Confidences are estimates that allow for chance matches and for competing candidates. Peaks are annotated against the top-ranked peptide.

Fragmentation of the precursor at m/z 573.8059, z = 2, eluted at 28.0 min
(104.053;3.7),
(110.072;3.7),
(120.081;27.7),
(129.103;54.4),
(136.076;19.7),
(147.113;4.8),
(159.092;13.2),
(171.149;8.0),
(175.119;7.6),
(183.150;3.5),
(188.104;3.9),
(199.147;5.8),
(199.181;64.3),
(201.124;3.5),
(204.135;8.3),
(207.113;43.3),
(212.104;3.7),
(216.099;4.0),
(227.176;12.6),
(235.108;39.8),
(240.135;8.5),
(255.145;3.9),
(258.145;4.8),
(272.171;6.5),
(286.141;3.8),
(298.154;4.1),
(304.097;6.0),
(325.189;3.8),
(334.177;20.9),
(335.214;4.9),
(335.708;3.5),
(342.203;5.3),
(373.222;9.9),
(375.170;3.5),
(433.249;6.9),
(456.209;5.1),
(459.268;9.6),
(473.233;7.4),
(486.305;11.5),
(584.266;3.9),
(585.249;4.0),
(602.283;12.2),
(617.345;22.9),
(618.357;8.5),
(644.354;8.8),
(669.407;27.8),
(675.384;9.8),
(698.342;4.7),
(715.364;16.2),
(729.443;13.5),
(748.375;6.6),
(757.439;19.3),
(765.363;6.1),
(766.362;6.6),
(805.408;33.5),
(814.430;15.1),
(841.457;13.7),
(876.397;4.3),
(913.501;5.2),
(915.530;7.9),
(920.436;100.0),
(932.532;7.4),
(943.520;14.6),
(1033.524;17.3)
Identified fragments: 175.119 = y1 +R; 272.171 = y2 +P; 373.222 = y3 +T; 486.305 = y4 +I; 617.345 = y5 +M; 805.408 = y7 +GM; 920.436 = y8 +D; 1033.524 = y9 +I; 227.176 = b2 +II; 342.203 = b3 +D; 255.145 = y2-NH3; 199.181 = a2; 286.141 = internal IDG; 304.097 = internal DGM; 104.053 = immonium M
Candidate: IIDGMMITPR
Posterior probability: 99%
Modified residues: none; Chemical formula: C49H87N13O14S2; Precursor mass error: +3.1 ppm; Explained intensity: 36%; Backbone bonds with an ion: 8 of 9; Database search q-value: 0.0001; Source protein: Precorrin-3B C17-methyltransferase (cbiH, Q6LYN7)

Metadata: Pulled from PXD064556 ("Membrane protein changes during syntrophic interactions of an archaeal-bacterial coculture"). The study's record names Nitratidesulfovibrio vulgaris str. Hildenborough and Methanococcus maripaludis S2. The study examines how membrane proteins change when the methanogenic archaeon Methanococcus maripaludis grows in syntrophic coculture with the bacterium Desulfovibrio vulgaris. Monocultures of each partner and cocultures were grown anaerobically in CCMA medium to stationary phase, in 5 biological replicates each, and analysed by label-free proteomics. The sample: treatment: monoculture; material: whole cells; medium: CCMA medium, anaerobic, 37 °C; time: stationary phase. Digestion enzyme: trypsin. Acquired on Orbitrap Exploris 480 with HCD.